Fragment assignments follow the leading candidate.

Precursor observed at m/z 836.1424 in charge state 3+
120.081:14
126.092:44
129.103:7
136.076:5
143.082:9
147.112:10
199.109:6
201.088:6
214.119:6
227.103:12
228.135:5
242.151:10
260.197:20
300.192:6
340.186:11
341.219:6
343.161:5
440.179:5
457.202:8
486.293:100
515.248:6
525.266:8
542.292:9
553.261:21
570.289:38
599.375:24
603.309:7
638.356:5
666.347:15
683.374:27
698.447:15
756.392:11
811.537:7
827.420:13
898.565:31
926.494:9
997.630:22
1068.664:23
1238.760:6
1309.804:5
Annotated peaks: y1 = 147.11 | y2 = 260.20 | y4 = 486.29 | y5 = 599.38 | y5++ = 300.19 | y6 = 698.45 | y7 = 811.54 | y8 = 898.57 | y9 = 997.63 | y10 = 1068.66 | y11 = 1238.76 | y12 = 1309.80 | b2 = 143.08 | b3 = 214.12 | b4 = 343.16 | b5 = 457.20 | b6 = 570.29 | b7 = 683.37 | y1-H2O = 129.10 | y6-NH3++ = 341.22 | b5-NH3 = 440.18 | b6-NH3 = 553.26 | b7-NH3 = 666.35 | a6 = 542.29 | internal PT = 199.11 | internal AE = 201.09 | internal PE = 227.10 | internal NI = 228.14 | internal AK(ac) = 242.15 | internal LPE = 340.19 | internal PTSTGA = 515.25 | imm. K(ac)-NH3 = 126.09
Suggested sequence: AAAENIIPTSTGAAK(ac)AVSLVLPELK
P(correct): 0.90
Mods: acetylation on K15 | Mass error: -0.0 ppm | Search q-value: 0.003 | Protein match: Glyceraldehyde-3-phosphate dehydrogenase 1 (gapA, P09124) | Taxon: Bacillus subtilis | Neutral mass: 2505.405 Da

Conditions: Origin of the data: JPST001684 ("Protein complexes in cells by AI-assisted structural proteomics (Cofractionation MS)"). Derived from Bacillus subtilis subsp. subtilis str. 168. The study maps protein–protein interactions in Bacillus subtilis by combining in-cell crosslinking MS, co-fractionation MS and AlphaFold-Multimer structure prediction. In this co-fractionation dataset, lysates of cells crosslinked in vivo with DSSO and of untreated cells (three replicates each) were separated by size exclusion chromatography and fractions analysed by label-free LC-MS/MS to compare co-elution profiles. Recorded for this sample: strain: 168. Proteolytic enzyme: trypsin. Spectrometer: Q Exactive.